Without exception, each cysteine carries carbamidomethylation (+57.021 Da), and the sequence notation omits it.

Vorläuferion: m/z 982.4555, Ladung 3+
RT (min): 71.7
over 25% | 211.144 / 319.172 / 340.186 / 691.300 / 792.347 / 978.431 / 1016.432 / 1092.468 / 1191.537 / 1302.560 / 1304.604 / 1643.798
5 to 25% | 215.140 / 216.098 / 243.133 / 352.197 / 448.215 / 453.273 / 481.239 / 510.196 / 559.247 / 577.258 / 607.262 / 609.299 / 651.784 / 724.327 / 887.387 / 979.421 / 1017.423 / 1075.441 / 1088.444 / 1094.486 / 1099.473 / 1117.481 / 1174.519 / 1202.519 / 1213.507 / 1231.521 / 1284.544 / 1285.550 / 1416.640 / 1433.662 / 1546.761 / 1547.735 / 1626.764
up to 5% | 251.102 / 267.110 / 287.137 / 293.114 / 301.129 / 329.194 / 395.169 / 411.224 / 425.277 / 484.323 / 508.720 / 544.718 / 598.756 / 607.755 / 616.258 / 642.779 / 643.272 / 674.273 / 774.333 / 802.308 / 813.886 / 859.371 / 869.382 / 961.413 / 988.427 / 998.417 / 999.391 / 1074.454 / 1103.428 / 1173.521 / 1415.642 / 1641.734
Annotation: PI internal (211.14) | b2 (215.14) | y4-17^2+ (216.10) | IE internal (243.13) | HE internal (267.11) | TNA internal (287.14) | YE internal (293.11) | NW internal (301.13) | y3 (319.17) | PIE internal (340.19) | b3 (352.20) | HEQ internal (395.17) | APIE internal (411.22) | y4 (448.22) | PIEI internal (453.27) | b4 (481.24) | b8^2+ (508.72) | HEQD internal (510.20) | b9^2+ (559.25) | y5 (577.26) | b10-18^2+ (607.26) | b10-17^2+ (607.76) | b5 (609.30) | b10^2+ (616.26) | b11-18^2+ (642.78) | b11-17^2+ (643.27) | b11^2+ (651.78) | y6-17 (674.27) | y6 (691.30) | b6 (724.33) | y7-18 (774.33) | y7 (792.35) | y14-17^2+ (813.89) | b7-18 (869.38) | b7 (887.39) | y8 (978.43) | b8-18 (998.42) | b8 (1016.43) | y9-18 (1074.45) | y9-17 (1075.44) | y9 (1092.47) | b9-18 (1099.47) | b9 (1117.48) | y10-18 (1173.52) | y10-17 (1174.52) | y10 (1191.54) | b10-18 (1213.51) | b10 (1231.52) | b11-18 (1284.54) | b11-18 M+1 (1285.55) | b11 (1302.56) | y12-18 (1415.64) | y12-17 (1416.64) | y12 (1433.66) | y13 (1546.76) | y14-17 (1626.76) | b14 (1641.73) | y14 (1643.80)
Matches:
#1 TLHEQDYETNAPIEIVNWTNEEGSR, probability 0.99
Modified residues: none
Formula: C126H189N35O47
Monoisotopic mass: 2944.3475 Da
Error: -1.0 ppm
Intensity explained: 87%
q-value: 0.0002
From protein: N-carbamoyl-L-amino-acid hydrolase (SAMN04488557_2305, A0A1I7NIA1)
Precursor neutral mass: 2944.345 Da
Order taken from the database: T1-L2, G23-R25

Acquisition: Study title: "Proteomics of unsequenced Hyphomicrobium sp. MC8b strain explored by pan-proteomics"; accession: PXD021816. organism=Hyphomicrobium sp. MC8b. Recorded for this sample: strain: MC8b; material: cells; medium: mineral minimal medium; time: exponential phase; genome: PRJEB40967. Proteins were proteolysed with trypsin. Spectrometer: Q Exactive HF.